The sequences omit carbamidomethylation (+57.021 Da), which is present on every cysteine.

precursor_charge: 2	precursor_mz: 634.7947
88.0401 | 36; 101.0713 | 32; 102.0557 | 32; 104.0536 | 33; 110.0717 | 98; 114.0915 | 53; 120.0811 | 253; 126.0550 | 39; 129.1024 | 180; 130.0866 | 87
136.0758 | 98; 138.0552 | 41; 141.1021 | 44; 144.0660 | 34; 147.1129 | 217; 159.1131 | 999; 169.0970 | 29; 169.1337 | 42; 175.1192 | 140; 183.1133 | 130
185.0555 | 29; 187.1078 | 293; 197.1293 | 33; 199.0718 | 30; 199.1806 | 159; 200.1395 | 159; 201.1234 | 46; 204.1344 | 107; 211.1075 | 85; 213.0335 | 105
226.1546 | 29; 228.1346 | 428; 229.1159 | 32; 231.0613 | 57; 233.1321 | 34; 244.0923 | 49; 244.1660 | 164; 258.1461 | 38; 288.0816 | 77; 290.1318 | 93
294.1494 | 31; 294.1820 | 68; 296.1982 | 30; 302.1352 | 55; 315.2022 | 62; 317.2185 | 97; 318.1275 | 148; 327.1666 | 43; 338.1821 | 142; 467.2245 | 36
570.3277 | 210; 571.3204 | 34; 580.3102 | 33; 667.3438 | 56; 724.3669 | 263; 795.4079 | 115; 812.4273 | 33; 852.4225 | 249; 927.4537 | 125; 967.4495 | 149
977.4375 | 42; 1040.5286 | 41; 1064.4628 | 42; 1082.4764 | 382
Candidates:
1. SVDDGAGSIEYR, 0.99
Chemical formula: C52H81N15O22 | Monoisotopic mass: 1267.5681 Da | Precursor mass error: +5.3 ppm | Explained intensity: 50% | Bond coverage: 10 of 11 | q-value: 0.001 | From protein: rRNA 2'-O-methyltransferase fibrillarin (fib-1, Q22053) | Position in protein: 155-166 | Organism: Caenorhabditis elegans | Peptide ends: one end was not made by the enzyme
Labelled peaks: 88.04 = imm D, 102.06 = imm E, 136.08 = imm Y, 159.11 = a2, 169.10 = b2-H2O, 175.12 = y1, 183.11 = internal-SI-H2O, 187.11 = b2, 201.12 = internal-SI, 231.06 = internal-DD, 244.09 = internal-DGA, 258.15 = internal-GSI, 288.08 = internal-DDG, 302.14 = b3, 338.18 = y2, 467.22 = y3, 580.31 = y4, 667.34 = y5, 724.37 = y6, 795.41 = y7, 852.42 = y8, 967.45 = y9, 1064.46 = y10-H2O, 1082.48 = y10

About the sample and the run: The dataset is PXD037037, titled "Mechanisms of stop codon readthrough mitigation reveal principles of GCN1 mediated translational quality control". Species in the dataset: Caenorhabditis elegans and Homo sapiens. The peptides result from digestion with trypsin. Mass spectrometer Q Exactive HF, fragmentation HCD.